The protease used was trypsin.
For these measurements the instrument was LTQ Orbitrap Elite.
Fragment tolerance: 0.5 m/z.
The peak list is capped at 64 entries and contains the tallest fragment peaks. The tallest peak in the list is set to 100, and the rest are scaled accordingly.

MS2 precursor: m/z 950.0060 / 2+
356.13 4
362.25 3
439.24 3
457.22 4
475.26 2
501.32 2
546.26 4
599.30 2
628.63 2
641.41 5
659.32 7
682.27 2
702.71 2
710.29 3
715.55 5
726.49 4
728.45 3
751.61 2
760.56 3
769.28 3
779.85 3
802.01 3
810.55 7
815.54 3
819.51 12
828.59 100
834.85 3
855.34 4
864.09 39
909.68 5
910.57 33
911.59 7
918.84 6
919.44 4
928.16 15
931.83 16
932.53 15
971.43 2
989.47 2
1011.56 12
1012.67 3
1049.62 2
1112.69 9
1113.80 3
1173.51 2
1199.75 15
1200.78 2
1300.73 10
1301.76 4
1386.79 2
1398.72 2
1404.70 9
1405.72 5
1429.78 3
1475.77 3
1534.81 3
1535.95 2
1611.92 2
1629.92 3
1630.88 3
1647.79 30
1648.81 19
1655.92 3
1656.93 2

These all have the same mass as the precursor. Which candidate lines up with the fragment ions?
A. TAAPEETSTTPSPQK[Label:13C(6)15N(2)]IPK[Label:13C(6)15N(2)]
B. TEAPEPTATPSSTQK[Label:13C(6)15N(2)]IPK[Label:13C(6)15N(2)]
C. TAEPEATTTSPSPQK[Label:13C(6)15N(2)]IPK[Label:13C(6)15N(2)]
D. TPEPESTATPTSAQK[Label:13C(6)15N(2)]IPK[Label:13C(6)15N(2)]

The answer is A. Counting the matched b and y ions gives 19 for A, 7 for B, 12 for C and 8 for D.

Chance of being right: 99%
Peak labels: 828.59 is y15^2 | 864.09 is y16^2 | 910.57 is y8 | 1647.79 is b16 | 1648.81 is b16 isotope | 1199.75 is y11 | 1011.56 is y9 | 819.51 is y15-H2O^2 | 1300.73 is y12 | 1112.69 is y10 | 911.59 is y8 isotope | 715.55 is y13^2 | 726.49 is y6 | 1301.76 is y12 isotope | 1429.78 is y13 | 1629.92 is b16-H2O | 1655.92 is y15 | 1012.67 is y9 isotope | 1534.81 is b15 | 769.28 is b8-H2O | 779.85 is y14^2 | 1113.80 is y10 isotope | 599.30 is b6 | 682.27 is b7-H2O | 989.47 is b10 | 971.43 is b10-H2O | 1656.93 is y15 isotope | 1200.78 is y11 isotope | 1173.51 is b12 | 1398.72 is b14 | 501.32 is y4 | 1535.95 is b15 isotope